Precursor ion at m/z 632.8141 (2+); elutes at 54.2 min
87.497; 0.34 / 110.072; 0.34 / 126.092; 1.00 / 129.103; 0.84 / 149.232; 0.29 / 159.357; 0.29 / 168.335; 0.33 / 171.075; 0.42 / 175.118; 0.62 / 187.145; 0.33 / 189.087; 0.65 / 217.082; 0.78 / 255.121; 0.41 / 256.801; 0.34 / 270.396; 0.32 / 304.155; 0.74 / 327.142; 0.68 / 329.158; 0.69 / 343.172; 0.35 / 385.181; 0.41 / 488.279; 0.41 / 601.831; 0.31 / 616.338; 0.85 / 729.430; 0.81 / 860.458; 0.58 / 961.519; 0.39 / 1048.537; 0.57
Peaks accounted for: 175.118 = y1, 189.087 = a2, 217.082 = b2, 304.155 = y2, 488.279 = y4, 616.338 = y5, 729.430 = y6, 860.458 = y7, 961.519 = y8, 1048.537 = y9
Best hit: TDSTMLQAIER
Est. probability: 99%
Mods: none; Elemental formula: C51H89N15O20S; Theoretical neutral mass: 1263.6129 Da; Precursor mass error: +0.6 ppm; Cleavages seen: 8 of 10; Protein match: Coatomer subunit gamma-1 (COPG1, Q9Y678); Protein's organism: Homo sapiens; Specificity: one end was not made by the enzyme

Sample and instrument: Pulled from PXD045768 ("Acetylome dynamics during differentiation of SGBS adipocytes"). The sample analysed here came from Homo sapiens. Experimental condition: strain: SGBS; material: differentiating adipocytes (cells); treatment: adipogenic differentiation; extract: acetyl-lysine immunoaffinity enriched peptides. Proteolysis was carried out with trypsin. What were the spectra measured on? Q Exactive HF.